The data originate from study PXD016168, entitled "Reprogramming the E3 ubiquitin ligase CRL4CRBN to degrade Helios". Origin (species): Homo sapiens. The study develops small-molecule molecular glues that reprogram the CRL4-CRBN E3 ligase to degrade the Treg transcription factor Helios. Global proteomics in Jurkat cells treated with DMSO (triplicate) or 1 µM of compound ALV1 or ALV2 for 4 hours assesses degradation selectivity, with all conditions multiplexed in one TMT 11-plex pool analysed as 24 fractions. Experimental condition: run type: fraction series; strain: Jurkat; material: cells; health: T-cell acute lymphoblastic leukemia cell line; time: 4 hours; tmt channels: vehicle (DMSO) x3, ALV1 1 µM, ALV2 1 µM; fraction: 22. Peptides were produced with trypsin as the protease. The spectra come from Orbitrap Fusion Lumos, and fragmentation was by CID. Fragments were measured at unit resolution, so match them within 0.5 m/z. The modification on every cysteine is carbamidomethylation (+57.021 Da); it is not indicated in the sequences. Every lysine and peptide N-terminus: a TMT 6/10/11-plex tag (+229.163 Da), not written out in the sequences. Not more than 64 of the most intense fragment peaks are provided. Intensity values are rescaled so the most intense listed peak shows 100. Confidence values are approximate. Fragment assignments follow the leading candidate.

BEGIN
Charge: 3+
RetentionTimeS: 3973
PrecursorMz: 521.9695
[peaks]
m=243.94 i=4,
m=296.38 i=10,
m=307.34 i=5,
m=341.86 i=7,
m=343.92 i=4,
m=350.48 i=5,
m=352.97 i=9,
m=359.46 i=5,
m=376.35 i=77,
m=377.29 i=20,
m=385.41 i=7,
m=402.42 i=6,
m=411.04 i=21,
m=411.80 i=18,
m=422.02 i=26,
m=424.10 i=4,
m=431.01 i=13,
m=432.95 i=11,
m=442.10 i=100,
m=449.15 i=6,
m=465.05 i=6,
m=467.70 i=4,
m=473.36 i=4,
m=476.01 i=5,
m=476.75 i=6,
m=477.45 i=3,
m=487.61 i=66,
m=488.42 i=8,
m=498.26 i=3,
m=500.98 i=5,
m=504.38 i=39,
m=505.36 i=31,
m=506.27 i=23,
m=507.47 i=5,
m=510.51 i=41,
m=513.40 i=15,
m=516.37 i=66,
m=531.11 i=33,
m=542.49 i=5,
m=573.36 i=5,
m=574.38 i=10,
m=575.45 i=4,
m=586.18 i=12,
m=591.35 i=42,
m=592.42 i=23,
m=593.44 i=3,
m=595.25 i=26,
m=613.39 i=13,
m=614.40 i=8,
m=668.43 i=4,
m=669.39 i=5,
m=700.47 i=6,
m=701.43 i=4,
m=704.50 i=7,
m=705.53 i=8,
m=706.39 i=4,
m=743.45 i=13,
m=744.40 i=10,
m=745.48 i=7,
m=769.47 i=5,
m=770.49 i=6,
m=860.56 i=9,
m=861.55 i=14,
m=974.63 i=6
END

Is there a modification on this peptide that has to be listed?
No modification to report.

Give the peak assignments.
296.38 (y3²⁺), 307.34 (b5²⁺), 352.97 (y4²⁺), 376.35 (y1), 377.29 (y1 13C), 422.02 (b7-H2O²⁺), 431.01 (b7²⁺), 432.95 (y5²⁺), 487.61 (b8²⁺), 504.38 (y2), 516.37 (p-H2O³⁺), 531.11 (b9²⁺), 542.49 (b4), 573.36 (y3-H2O), 591.35 (y3), 595.25 (b10²⁺ or b5-H2O), 613.39 (b5), 700.47 (b6), 704.50 (y4), 860.56 (b7)

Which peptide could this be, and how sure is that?
VAAAASCLSQK - 0.99

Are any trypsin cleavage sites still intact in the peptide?
Count: 0.